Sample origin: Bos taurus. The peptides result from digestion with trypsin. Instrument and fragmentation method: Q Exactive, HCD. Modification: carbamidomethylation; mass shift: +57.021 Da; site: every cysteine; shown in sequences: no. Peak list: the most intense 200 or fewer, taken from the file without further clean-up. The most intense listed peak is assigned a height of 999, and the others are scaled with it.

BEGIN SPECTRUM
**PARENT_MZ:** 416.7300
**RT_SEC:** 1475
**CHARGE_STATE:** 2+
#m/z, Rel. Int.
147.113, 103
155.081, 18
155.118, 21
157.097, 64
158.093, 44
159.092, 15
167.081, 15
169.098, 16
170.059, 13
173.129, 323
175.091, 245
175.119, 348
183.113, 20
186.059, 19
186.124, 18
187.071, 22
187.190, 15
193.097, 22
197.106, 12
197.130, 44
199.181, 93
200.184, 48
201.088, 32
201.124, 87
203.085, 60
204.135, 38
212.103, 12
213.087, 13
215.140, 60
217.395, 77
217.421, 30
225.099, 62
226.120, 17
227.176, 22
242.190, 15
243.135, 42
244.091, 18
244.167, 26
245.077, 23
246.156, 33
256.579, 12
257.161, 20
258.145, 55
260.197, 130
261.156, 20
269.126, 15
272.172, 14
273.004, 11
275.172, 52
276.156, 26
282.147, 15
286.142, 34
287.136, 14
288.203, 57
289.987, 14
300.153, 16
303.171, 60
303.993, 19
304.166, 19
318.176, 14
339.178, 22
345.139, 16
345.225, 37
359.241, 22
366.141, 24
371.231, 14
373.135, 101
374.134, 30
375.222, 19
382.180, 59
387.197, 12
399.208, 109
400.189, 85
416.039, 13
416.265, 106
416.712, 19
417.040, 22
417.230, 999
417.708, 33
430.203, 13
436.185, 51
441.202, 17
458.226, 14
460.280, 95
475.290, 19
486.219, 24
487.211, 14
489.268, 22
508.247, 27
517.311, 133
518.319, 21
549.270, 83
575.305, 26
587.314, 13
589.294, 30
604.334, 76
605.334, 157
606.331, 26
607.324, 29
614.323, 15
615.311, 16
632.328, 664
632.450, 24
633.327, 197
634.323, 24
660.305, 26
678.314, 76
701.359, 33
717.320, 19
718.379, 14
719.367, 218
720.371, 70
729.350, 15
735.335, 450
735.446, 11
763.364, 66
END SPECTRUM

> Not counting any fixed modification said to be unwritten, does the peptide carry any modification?
No modifications to list.

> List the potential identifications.
* LSDGTLAR	0.99

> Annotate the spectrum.
175.119 [y1] | 246.156 [y2] | 359.241 [y3] | 517.311 [y5] | 632.328 [y6] | 719.367 [y7] | 201.124 [b2] | 158.093 [y1-17] | 614.323 [y6-18] | 615.311 [y6-17] | 701.359 [y7-18] | 183.113 [b2-18] | 173.129 [a2] | 518.319 [y5 M+1] | 633.327 [y6 M+1] | 720.371 [y7 M+1]

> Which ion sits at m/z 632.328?
At m/z 632.328: y6, corresponding to the last 6 residues (DGTLAR), charge 1+.